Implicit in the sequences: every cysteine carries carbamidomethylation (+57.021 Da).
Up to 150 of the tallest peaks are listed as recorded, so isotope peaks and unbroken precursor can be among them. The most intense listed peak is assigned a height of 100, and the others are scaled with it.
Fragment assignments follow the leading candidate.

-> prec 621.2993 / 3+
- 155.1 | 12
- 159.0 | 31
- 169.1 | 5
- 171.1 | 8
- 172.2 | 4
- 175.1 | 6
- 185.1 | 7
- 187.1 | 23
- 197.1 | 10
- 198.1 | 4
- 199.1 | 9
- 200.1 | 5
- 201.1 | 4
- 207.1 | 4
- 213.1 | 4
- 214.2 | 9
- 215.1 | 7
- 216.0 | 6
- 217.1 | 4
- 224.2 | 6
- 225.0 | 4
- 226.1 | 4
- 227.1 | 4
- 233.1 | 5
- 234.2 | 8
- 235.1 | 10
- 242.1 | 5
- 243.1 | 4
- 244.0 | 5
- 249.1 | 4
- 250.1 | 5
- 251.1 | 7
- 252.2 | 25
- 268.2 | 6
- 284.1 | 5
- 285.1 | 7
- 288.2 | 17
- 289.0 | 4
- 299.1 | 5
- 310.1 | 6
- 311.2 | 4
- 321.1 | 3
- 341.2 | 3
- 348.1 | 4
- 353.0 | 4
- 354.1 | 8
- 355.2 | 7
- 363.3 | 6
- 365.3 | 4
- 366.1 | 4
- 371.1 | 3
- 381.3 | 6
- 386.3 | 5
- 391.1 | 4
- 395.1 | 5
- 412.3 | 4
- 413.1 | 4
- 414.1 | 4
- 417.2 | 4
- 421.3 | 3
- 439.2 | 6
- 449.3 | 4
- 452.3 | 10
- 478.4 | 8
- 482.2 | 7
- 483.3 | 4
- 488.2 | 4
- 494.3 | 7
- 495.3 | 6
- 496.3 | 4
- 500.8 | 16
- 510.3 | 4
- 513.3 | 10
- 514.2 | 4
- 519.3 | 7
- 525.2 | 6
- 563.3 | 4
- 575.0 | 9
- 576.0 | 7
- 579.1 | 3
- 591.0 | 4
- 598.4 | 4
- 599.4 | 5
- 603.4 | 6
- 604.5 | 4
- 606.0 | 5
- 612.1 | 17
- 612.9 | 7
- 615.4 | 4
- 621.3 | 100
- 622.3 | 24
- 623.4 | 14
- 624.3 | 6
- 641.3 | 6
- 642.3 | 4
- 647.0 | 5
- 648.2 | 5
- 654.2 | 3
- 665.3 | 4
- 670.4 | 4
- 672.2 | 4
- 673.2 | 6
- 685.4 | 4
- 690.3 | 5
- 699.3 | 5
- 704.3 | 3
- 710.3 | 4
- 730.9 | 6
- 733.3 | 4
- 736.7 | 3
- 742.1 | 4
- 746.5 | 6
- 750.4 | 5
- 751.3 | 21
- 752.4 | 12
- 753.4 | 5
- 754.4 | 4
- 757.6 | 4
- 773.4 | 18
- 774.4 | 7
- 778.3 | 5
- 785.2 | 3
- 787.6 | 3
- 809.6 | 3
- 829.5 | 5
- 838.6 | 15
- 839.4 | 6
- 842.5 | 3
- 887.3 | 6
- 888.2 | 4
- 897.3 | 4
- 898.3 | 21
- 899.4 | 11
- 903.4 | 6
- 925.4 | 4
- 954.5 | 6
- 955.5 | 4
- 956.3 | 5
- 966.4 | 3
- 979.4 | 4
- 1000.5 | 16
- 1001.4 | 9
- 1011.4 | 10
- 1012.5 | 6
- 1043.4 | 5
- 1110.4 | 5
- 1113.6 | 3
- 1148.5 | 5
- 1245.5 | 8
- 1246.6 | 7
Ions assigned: 155.1 = y1, 252.2 = y2, 381.3 = y3, 525.2 = y5, 654.2 = y6, 751.3 = y7, 898.3 = y8, 1011.4 = y9, 1148.5 = y10, 575.0 = y10^2+, 1245.5 = y11, 730.9 = y13^2+, 838.6 = y16^2+, 187.1 = b2, 244.0 = b3, 234.2 = y2-18, 159.0 = a2, 235.1 = y2-17 or y4^2+, 752.4 = y7 M+1, 899.4 = y8 M+1, 1012.5 = y9 M+1, 1246.6 = y11 M+1
Candidate peptides:
1. GEGGTTNPHIFPEGSEPK(+8.01) | 0.99
Mods: a heavy SILAC label on K18
Monoisotopic mass: 1860.8734 Da
Precursor mass error: +1.5 ppm
Source protein: Ubiquitin thioesterase OTUB1 (OTUB1, Q96FW1)
Residues the ladder does not order: G1-E2, G4-T5, T6-N7, G14-S15

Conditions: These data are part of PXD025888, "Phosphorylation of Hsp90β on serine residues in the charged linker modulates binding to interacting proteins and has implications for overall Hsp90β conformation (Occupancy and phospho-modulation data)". Taxonomy: Homo sapiens. The data come from Orbitrap Fusion. Fragment masses are of low resolution, good to about 0.5 m/z.